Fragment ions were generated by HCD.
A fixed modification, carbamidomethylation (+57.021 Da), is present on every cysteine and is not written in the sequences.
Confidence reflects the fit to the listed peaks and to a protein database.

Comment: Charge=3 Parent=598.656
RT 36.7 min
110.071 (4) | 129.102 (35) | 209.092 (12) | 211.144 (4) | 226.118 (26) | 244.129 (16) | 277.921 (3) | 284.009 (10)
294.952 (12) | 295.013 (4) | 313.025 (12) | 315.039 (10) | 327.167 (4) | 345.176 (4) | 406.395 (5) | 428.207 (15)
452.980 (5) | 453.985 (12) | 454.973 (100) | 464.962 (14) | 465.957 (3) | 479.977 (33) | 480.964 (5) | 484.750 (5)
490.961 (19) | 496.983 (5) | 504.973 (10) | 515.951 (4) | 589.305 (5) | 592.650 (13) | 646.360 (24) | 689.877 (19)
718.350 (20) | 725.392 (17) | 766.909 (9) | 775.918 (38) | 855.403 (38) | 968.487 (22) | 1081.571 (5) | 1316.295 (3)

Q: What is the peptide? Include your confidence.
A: DKTASPIILHENNVSR
Estimated confidence: 0.99
Competing matches: none

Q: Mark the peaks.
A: [(110.071, "Imm-H"), (211.144, "internal-PI"), (226.118, "b2-18"), (244.129, "b2"), (327.167, "b3-18"), (345.176, "b3"), (428.207, "y7^2"), (484.750, "y8^2"), (589.305, "y5"), (592.650, "precursor-18^3"), (646.360, "y11^2"), (689.877, "y12^2"), (718.350, "y6"), (725.392, "y13^2"), (766.909, "b14^2"), (775.918, "y14^2"), (855.403, "y7"), (968.487, "y8"), (1081.571, "y9")]

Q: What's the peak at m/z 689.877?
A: At m/z 689.877: y12^2, corresponding to the last 12 residues (SPIILHENNVSR), charge 2+.

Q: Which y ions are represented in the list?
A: y5, y6, y7, y8, y9, y11, y12, y13 and y14.

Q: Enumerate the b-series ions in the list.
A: b2, b3 and b14.

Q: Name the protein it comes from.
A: Mediator of RNA polymerase II transcription subunit 1 (MED1, Q15648), residues 234 to 249.